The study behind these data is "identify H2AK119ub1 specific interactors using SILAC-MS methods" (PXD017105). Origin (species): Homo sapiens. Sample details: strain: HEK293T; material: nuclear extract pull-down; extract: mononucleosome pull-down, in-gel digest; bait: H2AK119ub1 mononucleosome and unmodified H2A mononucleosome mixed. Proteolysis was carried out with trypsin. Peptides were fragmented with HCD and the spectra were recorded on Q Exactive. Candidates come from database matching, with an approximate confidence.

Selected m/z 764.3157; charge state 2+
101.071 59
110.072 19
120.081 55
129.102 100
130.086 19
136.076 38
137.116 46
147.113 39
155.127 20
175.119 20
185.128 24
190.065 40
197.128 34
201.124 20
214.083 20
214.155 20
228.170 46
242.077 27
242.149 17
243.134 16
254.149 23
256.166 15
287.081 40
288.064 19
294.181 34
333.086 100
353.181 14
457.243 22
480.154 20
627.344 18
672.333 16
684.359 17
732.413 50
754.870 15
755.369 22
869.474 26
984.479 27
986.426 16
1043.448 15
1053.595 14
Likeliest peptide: [Carbamidomethyl]-C[Carbamidomethyl]DFTQM[Oxidation]SQYFK - uncertain, 40%; or C[Carbamidomethyl]D[Carbamidomethyl]FTQM[Oxidation]SQYFK - outside chance, 35%
The fragments leave the site open.
Ions assigned (top candidate):
immonium Q: 101.071
immonium F: 120.081
y1-H2O+: 129.102
y1-NH3+: 130.086
immonium Y: 136.076
y1+: 147.113
a1+: 190.065
y2+: 294.181
b2+: 333.086
y3+: 457.243
b3+: 480.154
y5+: 672.333
y6-CH4SO+: 755.369
y8-CH4SO+: 984.479